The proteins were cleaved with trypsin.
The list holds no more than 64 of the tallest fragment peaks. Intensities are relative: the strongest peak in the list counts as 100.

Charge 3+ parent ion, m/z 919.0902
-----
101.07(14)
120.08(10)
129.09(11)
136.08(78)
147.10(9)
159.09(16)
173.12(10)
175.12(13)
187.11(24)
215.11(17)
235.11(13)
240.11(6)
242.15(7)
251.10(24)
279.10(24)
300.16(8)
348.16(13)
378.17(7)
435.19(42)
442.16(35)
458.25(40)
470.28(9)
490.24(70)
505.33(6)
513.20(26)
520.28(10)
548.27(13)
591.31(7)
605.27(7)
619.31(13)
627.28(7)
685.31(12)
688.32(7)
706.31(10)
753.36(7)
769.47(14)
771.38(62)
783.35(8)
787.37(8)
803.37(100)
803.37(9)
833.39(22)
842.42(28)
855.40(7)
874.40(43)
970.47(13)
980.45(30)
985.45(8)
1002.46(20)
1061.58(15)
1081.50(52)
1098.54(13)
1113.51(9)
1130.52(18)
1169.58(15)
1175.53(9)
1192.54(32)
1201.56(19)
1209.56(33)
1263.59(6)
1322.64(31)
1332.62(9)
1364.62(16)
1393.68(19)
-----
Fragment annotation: [(175.12, "y1 +R"), (490.24, "y3 +PW[Dioxidation]"), (605.27, "y4 +D"), (706.31, "y5 +T"), (803.37, "y6 +P"), (874.40, "y7 +A"), (1002.46, "y8 +Q"), (1130.52, "y9 +Q"), (1201.56, "y10 +A"), (1364.62, "y11 +Y"), (378.17, "b3 +DVY"), (435.19, "b4 +G"), (548.27, "b5 +I"), (619.31, "b6 +A"), (1263.59, "b11"), (985.45, "y8-17"), (1113.51, "y9-17"), (787.37, "b7-18"), (187.11, "a2"), (520.28, "a5"), (591.31, "a6"), (242.15, "internal-GIA"), (101.07, "imm. Q"), (136.08, "imm. Y"), (159.09, "imm. W")]
Candidate peptides:
#1 DVYGIAWASNWQYAQQAPTDPW[Dioxidation]R (confidence 0.85)
Theoretical neutral mass: 2754.2463 Da
Error: +0.9 ppm
Matched intensity: 45%
Backbone bonds with an ion: 15 of 22
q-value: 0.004
Observed mass: 2754.249 Da
Order not shown by the fragments: D1-Y3, W7-W11, P21-W22